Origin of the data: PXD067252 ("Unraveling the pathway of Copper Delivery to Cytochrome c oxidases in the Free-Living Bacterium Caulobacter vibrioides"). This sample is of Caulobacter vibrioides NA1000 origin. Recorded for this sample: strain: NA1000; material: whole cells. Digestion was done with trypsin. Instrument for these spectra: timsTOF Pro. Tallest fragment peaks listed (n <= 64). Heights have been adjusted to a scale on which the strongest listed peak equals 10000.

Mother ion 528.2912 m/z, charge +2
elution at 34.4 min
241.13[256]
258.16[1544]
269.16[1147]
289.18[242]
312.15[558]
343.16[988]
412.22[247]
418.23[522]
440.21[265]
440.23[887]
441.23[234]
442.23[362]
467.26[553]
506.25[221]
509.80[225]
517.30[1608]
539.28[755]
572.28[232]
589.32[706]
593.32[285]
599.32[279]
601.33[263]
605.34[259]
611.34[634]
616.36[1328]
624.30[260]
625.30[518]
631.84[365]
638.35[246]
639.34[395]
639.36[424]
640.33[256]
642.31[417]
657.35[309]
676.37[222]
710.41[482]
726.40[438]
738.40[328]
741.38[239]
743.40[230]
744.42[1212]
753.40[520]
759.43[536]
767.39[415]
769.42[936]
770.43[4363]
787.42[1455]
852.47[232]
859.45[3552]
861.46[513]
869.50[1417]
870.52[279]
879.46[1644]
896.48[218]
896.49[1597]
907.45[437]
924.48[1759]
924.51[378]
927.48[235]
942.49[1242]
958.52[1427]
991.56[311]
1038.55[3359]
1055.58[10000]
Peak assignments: 289.18: y3, 418.23: y4, 517.30: y5, 616.36: y6, 744.42: y7, 859.45: y8, 958.52: y9, 312.15: b3, 440.21: b4, 539.28: b5, 638.35: b6, 767.39: b7, 412.22: a4, 442.23: internal VDQV
Proposed sequence: PVDQVVEAAK
Confidence: very high, 99%
Other contenders: none
Molecular formula: C46H78N12O16
Share of listed intensity explained: 22%
Backbone bonds with an ion: 7 of 9
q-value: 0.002
Organism: Caulobacter vibrioides
Measured neutral mass: 1054.568 Da
Order not shown by the fragments: A8-K10